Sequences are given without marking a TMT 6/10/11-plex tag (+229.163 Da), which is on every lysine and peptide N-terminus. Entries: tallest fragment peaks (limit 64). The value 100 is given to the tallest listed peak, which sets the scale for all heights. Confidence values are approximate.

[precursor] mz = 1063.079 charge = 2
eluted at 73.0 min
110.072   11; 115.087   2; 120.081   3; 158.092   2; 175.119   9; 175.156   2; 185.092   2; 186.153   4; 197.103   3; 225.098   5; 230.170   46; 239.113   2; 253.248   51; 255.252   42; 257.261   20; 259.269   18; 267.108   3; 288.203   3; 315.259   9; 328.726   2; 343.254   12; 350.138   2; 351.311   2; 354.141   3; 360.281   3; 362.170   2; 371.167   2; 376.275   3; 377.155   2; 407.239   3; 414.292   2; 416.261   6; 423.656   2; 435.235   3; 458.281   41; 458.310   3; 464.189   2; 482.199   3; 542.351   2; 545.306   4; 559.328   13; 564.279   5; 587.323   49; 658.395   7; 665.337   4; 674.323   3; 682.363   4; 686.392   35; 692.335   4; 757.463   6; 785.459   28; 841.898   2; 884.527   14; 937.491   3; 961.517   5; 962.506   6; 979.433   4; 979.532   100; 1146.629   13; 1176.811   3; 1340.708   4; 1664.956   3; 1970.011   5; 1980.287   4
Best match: LDEVVVFDPLSHEQLR
Chance of being right: 0.99
Mods: only the fixed ones
Formula: C93[13C]4H154N23[15N]O29
Calculated monoisotopic mass: 2124.1418 Da
Bond coverage: 12 of 15
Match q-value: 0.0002
Observed mass: 2124.143 Da
Fragment assignments: immonium H (110.072), immonium F (120.081), y1-NH3 (158.092), y1 (175.119), int. SH-CO (197.103), int. SH (225.098), tag ion (230.170), int. HE-CO (239.113), int. HE (267.108), y2 (288.203), a1 (315.259), b1 (343.254), int. SHE (354.141), int. VFD (362.170), y3 (416.261), int. PLSH (435.235), b2 (458.281), int. SHEQ (482.199), y4 (545.306), a3 (559.328), int. PLSHE (564.279), b3 (587.323), a4 (658.395), y5-NH3 (665.337), y5 (682.363), b4 (686.392), int. PLSHEQ (692.335), a5 (757.463), b5 (785.459), b6 (884.527), y8-H2O (961.517), y8-NH3 (962.506), y8 (979.532), b8 (1146.629)

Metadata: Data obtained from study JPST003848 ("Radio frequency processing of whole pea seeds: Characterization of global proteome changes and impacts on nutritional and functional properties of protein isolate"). The sample is from Lathyrus oleraceus subsp. oleraceus. Experimental condition: material: seed protein isolate. Protease used: trypsin. What were the spectra measured on? Q Exactive.